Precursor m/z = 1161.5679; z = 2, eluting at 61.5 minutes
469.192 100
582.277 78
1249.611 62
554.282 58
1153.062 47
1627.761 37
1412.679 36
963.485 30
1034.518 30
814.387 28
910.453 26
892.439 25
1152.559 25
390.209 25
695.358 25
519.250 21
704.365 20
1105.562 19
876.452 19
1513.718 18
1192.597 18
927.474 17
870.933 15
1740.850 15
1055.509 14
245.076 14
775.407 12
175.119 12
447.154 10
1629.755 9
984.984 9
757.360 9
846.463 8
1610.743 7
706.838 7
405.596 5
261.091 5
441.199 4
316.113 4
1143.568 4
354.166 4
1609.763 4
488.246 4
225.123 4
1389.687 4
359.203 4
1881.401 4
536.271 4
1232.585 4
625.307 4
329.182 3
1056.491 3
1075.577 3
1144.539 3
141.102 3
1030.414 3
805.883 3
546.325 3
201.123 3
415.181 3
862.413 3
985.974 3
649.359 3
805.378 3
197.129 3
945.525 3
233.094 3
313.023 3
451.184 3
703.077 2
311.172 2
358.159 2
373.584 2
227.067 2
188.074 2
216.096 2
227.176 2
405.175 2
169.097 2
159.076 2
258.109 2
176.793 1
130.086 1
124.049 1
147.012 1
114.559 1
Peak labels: y1+ 175.119, y4+ 390.209, y5+ 519.250, y7+ 704.365, y8+ 775.407, y9+ 876.452, y10+ 963.485, y11+ 1034.518, y12+ 1105.562, y13+ 1192.597, y14+ 1249.611, y14++ 625.307, y15+ 1412.679, y15++ 706.838, y16+ 1513.718, y16++ 757.360, y17+ 1627.761, y17++ 814.387, y18+ 1740.850, y18++ 870.933, y19++ 927.474, y20++ 984.984, b2+ 225.123, b3+ 354.166, b4+ 469.192, b5+ 582.277, b6+ 695.358, b8+ 910.453, y14-NH3+ 1232.585, y17-H2O+ 1609.763, y17-NH3+ 1610.743, y17-H2O++ 805.378, y17-NH3++ 805.883, y18-NH3++ 862.413, b4-H2O+ 451.184, b8-H2O+ 892.439, b9-H2O+ 1055.509, b9-NH3+ 1056.491, a2+ 197.129, a4+ 441.199, a5+ 554.282, p-H2O++ 1152.559, p-NH3++ 1153.062, internal-SA 159.076, internal-NT 216.096, internal-ED-H2O 227.067, internal-II 227.176, internal-ED 245.076, internal-INT-H2O 311.172, internal-INT 329.182, internal-LED 358.159
Top candidate: (pyro)-QLEDIINTYGSAASTAGKEGSAR
Certainty: 0.99
Mods: cyclisation to pyroglutamate on the N-terminus; Formula: C97H156N28O38; Error: +3.3 ppm; Backbone bonds with an ion: 18 of 22; Source protein: Beta-taxilin (TXLNB, Q8N3L3); Position in protein: 62-84; Observed mass: 2321.121 Da

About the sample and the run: Sample species: Homo sapiens. Digest: trypsin. Fragmentation was done with HCD.